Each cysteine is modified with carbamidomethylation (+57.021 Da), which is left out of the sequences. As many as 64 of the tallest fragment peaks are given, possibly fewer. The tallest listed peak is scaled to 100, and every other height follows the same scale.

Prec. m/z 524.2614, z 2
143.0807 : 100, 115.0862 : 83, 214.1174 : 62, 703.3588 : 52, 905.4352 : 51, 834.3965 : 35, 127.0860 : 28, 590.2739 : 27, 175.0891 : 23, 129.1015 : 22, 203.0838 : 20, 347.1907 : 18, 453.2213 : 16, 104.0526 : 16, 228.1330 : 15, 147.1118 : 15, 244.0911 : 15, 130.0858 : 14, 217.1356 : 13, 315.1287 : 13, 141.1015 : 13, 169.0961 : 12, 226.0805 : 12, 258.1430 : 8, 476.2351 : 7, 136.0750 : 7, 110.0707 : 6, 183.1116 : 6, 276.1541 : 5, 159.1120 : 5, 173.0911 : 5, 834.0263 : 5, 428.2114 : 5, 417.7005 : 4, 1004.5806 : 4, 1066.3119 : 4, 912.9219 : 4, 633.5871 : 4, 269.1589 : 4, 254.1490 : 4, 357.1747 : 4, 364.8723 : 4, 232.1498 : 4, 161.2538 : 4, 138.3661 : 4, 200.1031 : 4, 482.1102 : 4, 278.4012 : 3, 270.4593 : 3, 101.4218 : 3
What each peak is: 147.11 (y1), 276.15 (y2), 347.19 (y3), 476.24 (y4), 590.27 (y5), 703.36 (y6), 834.40 (y7), 417.70 (y7++), 905.44 (y8), 453.22 (y8++), 143.08 (b2), 214.12 (b3), 129.10 (y1-H2O), 130.09 (y1-NH3), 258.14 (y2-H2O), 115.09 (a2), 175.09 (internal-AM-CO), 203.08 (internal-AM), 226.08 (internal-NE-H2O), 228.13 (internal-LN), 244.09 (internal-NE), 315.13 (internal-NEA), 357.17 (internal-LNE), 428.21 (internal-LNEA), 104.05 (imm. M)
Peptide candidates:
  AAAMLNEAEK - 99%
Elemental formula: C43H74N12O16S
Calculated monoisotopic mass: 1046.5066 Da
Precursor mass error: +1.5 ppm
Matched intensity: 81%
Neutral mass: 1046.508 Da
Residues whose order the peaks leave open: none

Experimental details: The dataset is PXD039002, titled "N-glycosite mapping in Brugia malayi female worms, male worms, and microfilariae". Sample species: Brugia malayi. The sample was digested using trypsin. For these measurements the instrument was Q Exactive and fragmentation was done by HCD.